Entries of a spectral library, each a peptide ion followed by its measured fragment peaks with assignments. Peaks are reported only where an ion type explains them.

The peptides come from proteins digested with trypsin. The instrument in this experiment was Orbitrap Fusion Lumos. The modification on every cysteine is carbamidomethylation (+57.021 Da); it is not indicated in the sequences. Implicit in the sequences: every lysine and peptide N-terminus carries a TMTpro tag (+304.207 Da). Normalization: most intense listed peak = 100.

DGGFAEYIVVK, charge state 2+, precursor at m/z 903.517
451.319;100 y1
1157.582;62 b8
1044.503;50 b7
550.387;45 y2
420.241;43 b1
881.430;39 b6
649.456;33 y3
1256.645;31 b9
305.213;30 intact tag
681.350;20 b4
P(correct): 99%

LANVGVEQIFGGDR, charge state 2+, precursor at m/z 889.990
418.297;100 b1
175.119;49 y1
603.379;48 b3
390.302;48 a1
489.335;43 b2
792.397;41 y7
1077.532;40 y10
702.445;39 b4
759.466;37 b5
305.213;37 intact tag
1361.685;33 y13
551.255;19 y5
1290.638;19 y12
858.531;18 b6
404.187;16 y4
534.229;16 y5-NH3
1115.632;16 b8
881.480;15 precursor-NH3++
P(correct): 99%

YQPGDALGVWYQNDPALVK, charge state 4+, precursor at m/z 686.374
596.336;100 b2
451.320;83 y1
550.388;65 y2
270.108;38 PGD internal
936.473;32 b6
831.561;27 y5
865.436;26 b5
468.277;25 b1
663.472;25 y3
159.092;16 immonium W
341.145;16 PGDA internal
1106.577;14 b8
1205.649;12 b9
734.509;8 y4
1049.555;8 b7
292.128;7 YQ internal
358.136;7 QND internal
521.197;7 YQND internal
282.180;7 PAL internal
416.283;6 y5++
136.075;5 immonium Y
343.176;5 GVW internal
568.343;5 a2
169.097;5 PA internal
946.584;4 y6
305.215;4 intact tag
P(correct): 99%

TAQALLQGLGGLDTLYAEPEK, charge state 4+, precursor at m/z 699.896
677.413;100 y3
676.394;72 b4
789.477;57 b5
339.211;36 y3++
451.319;30 y1
605.356;24 b3
902.561;22 b6
580.361;18 y2
877.494;13 y5
806.454;11 y4
136.075;11 immonium Y
1040.556;9 y6
788.447;7 y4-H2O
477.298;7 b2
1030.619;6 b7
299.171;6 LQG internal
1087.645;4 b8
406.261;4 b1
1200.727;4 b9
186.087;4 QG internal
235.107;4 YA internal
242.149;4 LQ internal
562.351;4 y2-H2O
343.160;4 GGLD internal
648.399;3 a4
761.482;3 a5
201.086;3 AE internal
P(correct): 99%